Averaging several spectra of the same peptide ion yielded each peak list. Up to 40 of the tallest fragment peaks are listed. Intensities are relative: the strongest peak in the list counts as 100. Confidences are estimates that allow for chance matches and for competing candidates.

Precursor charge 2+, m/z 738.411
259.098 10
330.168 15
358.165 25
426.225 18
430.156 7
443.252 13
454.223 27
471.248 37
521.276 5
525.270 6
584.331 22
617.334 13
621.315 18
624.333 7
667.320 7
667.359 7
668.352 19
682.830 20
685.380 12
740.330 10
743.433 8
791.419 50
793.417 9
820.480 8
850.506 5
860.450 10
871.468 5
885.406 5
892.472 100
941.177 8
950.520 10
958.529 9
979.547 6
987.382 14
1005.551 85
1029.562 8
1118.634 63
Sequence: SGNVLITGLTMELK
Est. probability: 0.90
Modifications: none
Theoretical neutral mass: 1474.8065 Da
Cleavages seen: 6 of 13
Ions assigned:
m/z 259.098: b3
m/z 330.168: a4
m/z 358.165: b4
m/z 443.252: a5
m/z 454.223: b5-NH3
m/z 471.248: b5
m/z 584.331: b6
m/z 621.315: y5
m/z 667.359: b7-H2O
m/z 668.352: b7-NH3
m/z 685.380: b7
m/z 791.419: y7
m/z 892.472: y8
m/z 1005.551: y9
m/z 1118.634: y10

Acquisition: The material is from Zea mays. Fragmented by CID.